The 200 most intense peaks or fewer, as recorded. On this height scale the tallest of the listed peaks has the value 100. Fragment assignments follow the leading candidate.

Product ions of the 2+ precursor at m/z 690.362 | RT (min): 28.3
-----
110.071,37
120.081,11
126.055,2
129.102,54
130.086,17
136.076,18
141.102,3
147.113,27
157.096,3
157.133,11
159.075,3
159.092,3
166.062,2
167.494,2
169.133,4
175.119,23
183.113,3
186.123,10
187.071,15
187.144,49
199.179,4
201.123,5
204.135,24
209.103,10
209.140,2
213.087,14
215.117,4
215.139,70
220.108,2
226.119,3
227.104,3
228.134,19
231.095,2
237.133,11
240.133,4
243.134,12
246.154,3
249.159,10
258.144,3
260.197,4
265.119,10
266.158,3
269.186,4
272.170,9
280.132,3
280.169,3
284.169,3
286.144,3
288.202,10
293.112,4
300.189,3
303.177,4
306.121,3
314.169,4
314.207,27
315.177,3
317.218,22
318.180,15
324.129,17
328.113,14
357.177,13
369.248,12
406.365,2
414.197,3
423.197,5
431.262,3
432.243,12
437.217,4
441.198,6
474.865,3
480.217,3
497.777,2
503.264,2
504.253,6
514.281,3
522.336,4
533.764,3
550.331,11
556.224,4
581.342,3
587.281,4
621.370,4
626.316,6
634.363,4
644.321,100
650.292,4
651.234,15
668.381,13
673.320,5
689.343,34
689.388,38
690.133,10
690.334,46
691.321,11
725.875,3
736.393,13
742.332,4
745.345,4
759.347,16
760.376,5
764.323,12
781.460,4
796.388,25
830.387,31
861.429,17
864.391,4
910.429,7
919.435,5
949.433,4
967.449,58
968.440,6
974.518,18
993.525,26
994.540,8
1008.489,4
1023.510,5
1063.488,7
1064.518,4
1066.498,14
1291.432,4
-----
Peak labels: 644.321 is y6, 215.139 is b2, 967.449 is y9, 129.102 is y1-H2O, 187.144 is a2, 110.071 is Imm-H, 830.387 is y8, 147.113 is y1, 314.207 is b3, 204.135 is y2, 317.218 is y3, 130.086 is y1-NH3, 324.129 is HAD internal, 759.347 is y7, 187.071 is AD internal, 328.113 is DPD internal, 1066.498 is y10, 213.087 is DP internal, 736.393 is b7, 432.243 is y4, 550.331 is b5, 237.133 is VH internal, 209.103 is HA internal, 186.123 is y2-H2O, 1063.488 is b10, 626.316 is y6-H2O, 441.198 is PDDL internal, 423.197 is VHAD internal, 522.336 is a5, 621.370 is b6, 742.332 is y7-NH3, 949.433 is y9-H2O, 533.764 is y10^2, 300.189 is y3-NH3, 159.075 is AD-CO internal, 209.140 is VH-CO internal
Candidates: {"TLVVHADPDDLGK": 0.99}
Modifications: none | Theoretical neutral mass: 1378.7092 Da | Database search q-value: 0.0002 | Order not fixed by the main ion series: T1-L2, P8-D9

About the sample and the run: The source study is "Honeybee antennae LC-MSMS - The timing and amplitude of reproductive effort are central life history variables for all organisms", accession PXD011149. The sample originates from Apis mellifera. The sample was digested using trypsin. For these measurements the instrument was Q Exactive.